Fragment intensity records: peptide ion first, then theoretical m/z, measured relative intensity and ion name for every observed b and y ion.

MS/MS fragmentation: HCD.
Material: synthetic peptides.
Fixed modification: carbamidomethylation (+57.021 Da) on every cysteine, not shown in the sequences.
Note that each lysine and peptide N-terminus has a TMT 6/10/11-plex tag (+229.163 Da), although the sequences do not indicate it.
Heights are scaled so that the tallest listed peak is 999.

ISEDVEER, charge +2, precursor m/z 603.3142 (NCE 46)
175.119 999 y1
304.162 539 y2
343.254 190 b1
430.286 100 b2
433.204 40 y3
532.273 400 y4
559.329 140 b3
647.299 80 y5
674.356 969 b4
773.424 100 b5
776.342 10 y6
863.374 90 y7
902.467 50 b6

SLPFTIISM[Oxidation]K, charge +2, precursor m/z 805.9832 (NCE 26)
317.202 260 b1
376.276 120 y1
430.286 999 b2
523.311 50 y2
527.339 20 b3
591.344 70 y8 2+
610.343 200 y3
647.886 60 y9 2+
674.407 110 b4
723.427 160 y4
775.455 130 b5
836.511 90 y5
888.539 180 b6
937.559 80 y6
1001.623 180 b7
1084.627 40 y7
1088.655 50 b8
1181.680 719 y8
1235.691 10 b9
1294.764 60 y9

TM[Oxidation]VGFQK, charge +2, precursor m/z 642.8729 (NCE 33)
331.218 999 b1
376.276 789 y1
477.768 20 y6 2+
478.253 360 b2
504.334 400 y2
577.322 210 b3
651.403 210 y3
708.424 749 y4
781.412 70 b5
807.493 230 y5
909.470 90 b6
954.528 70 y6

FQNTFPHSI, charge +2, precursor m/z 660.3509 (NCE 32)
110.071 120 imm(H)
219.134 60 y2
356.193 220 y3
377.239 80 b1
453.246 529 y4
505.297 80 b2
551.288 519 b7 2+
594.804 290 b8 2+
600.314 20 y5
619.340 140 b3
701.362 10 y6
720.388 569 b4
867.456 999 b5
964.509 20 b6
1101.568 10 b7

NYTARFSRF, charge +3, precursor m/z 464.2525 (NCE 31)
166.086 200 y1
278.648 40 y4 2+
322.187 50 y2
344.213 529 b1
392.217 160 y6 2+
409.219 959 y3
418.235 310 b5 2+
442.741 50 y7 2+
491.769 50 b6 2+
507.276 999 b2
524.272 170 y8 2+
535.285 290 b7 2+
556.288 779 y4
608.324 529 b3
679.361 240 b4

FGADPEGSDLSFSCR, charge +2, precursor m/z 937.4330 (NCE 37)
175.119 150 y1
335.150 40 y2
377.239 160 b1
422.182 50 y3
434.260 140 b2
505.297 130 b3
569.250 40 y4
620.324 999 b4
656.282 60 y5
717.377 10 b5
769.366 410 y6
846.419 70 b6
884.393 30 y7
903.441 20 b7
971.425 20 y8
990.473 20 b8
1028.447 140 y9
1105.500 120 b9
1157.489 20 y10
1218.584 30 b10
1254.542 749 y11
1305.616 20 b11
1369.569 10 y12
1497.627 30 y14

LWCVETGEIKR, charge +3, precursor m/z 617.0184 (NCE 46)
175.119 999 y1
323.234 50 y3 2+
343.254 649 b1
416.266 10 y5 2+
466.790 80 y6 2+
529.334 230 b2
531.311 20 y7 2+
532.377 30 y2
580.845 20 y8 2+
645.461 40 y3
660.861 50 y9 2+
689.364 320 b3
753.900 110 y10 2+
788.433 90 b4
831.525 60 y5
917.475 60 b5
932.573 90 y6
1018.523 20 b6
1061.615 70 y7
1075.544 20 b7
1160.684 50 y8
1204.587 30 b8
1320.714 50 y9
1506.794 20 y10

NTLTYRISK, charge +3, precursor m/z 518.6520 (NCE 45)
344.213 400 b1
366.750 30 y4 2+
376.276 559 y1
445.261 929 b2
448.282 40 y5 2+
463.308 999 y2
489.782 160 b6 2+
498.806 50 y6 2+
555.348 70 y7 2+
558.345 609 b3
576.392 529 y3
589.840 40 b8 2+
605.871 50 y8 2+
659.393 519 b4
822.456 120 b5
978.557 20 b6
996.604 30 y6

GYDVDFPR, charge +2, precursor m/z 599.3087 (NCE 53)
175.119 919 y1
272.172 360 y2
287.192 330 b1
419.240 410 y3
450.255 200 b2
534.267 10 y4
565.282 999 b3
633.336 50 y5
664.350 70 b4
779.377 170 b5

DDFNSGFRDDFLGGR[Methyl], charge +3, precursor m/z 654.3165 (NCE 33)
189.135 350 y1
246.156 40 y2
303.178 180 y3
345.197 150 b1
416.262 170 y4
460.224 509 b2
475.246 50 y8 2+
563.330 589 y5
577.291 90 y10 2+
584.783 130 b8 2+
607.292 120 b3
620.807 70 y11 2+
642.296 350 b9 2+
677.829 60 y12 2+
678.357 290 y6
699.810 999 b10 2+
721.335 160 b4
751.363 659 y13 2+
773.344 150 b11 2+
793.384 220 y7
808.367 70 b5
808.876 240 y14 2+
829.886 130 b12 2+
858.397 140 b13 2+
865.389 140 b6
886.908 290 b14 2+
1012.457 60 b7

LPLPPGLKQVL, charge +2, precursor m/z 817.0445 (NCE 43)
231.170 110 y2
343.254 999 b1
440.307 260 b2
492.326 110 y7 2+
540.853 190 y8 2+
553.391 260 b3
637.934 30 b8 2+
650.444 10 b4
701.963 20 b9 2+
716.487 140 y4
804.518 10 b6
829.571 40 y5
886.592 90 y6
983.645 230 y7
1080.698 470 y8
1193.782 20 y9
1290.835 50 y10